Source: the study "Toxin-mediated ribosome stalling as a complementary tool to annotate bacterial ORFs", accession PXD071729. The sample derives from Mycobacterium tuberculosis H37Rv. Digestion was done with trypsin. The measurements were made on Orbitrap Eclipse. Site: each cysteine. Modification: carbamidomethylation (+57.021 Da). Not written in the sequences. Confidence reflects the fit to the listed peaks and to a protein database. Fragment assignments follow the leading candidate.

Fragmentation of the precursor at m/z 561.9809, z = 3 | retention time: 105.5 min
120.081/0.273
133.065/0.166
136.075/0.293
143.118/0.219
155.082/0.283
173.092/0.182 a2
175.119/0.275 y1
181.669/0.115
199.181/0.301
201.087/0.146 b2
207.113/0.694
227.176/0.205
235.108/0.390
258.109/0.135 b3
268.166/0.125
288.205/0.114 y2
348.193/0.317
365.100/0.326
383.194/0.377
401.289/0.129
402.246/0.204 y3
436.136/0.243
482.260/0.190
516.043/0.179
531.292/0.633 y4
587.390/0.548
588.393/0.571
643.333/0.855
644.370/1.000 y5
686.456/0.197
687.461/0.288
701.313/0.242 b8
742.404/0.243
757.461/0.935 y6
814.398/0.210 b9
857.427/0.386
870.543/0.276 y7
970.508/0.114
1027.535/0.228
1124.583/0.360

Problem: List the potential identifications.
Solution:
* AEGLTGGDILLLENIR	high, 99%

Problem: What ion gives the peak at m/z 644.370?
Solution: m/z 644.370 is assigned as y5, that is, the last 5 residues (LENIR), charge 1+.